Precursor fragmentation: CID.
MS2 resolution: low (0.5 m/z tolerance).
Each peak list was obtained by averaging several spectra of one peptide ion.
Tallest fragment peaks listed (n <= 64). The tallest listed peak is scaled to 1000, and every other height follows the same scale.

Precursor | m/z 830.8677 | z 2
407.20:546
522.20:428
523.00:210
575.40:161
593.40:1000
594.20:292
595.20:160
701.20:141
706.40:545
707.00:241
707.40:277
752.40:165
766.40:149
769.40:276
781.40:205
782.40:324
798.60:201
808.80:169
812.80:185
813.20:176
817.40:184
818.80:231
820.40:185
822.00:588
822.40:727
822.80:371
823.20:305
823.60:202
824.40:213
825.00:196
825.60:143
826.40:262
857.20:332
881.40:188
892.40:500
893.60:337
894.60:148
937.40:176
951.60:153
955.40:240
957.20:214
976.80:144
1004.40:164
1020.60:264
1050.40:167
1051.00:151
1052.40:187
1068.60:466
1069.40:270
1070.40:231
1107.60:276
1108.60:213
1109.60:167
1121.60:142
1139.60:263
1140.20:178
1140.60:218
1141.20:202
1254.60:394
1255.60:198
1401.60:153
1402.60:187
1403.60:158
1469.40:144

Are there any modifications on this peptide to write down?
Yes, carbamidomethylation on C2 and oxidation on M3.

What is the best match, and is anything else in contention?
VC(+57.02)M(+15.99)FSQWIADTMR (99%)

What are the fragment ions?
* 407.20 = b3 or y3
* 522.20 = y4
* 593.40 = y5
* 706.40 = y6
* 752.40 = b6-NH3
* 769.40 = b6
* 781.40 = y12++
* 822.00 = precursor-H2O++
* 892.40 = y7
* 893.60 = y7 iso1
* 937.40 = b7-H2O
* 955.40 = b7
* 1020.60 = y8
* 1068.60 = b8
* 1069.40 = b8 iso1
* 1107.60 = y9
* 1108.60 = y9 iso1
* 1121.60 = b9-H2O
* 1139.60 = b9
* 1254.60 = y10 or b10
* 1401.60 = y11

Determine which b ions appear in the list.
b6, b7, b8 and b9.

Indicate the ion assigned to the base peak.
Identity of m/z 593.40: y5 - the last 5 residues (ADTMR), charge 1+.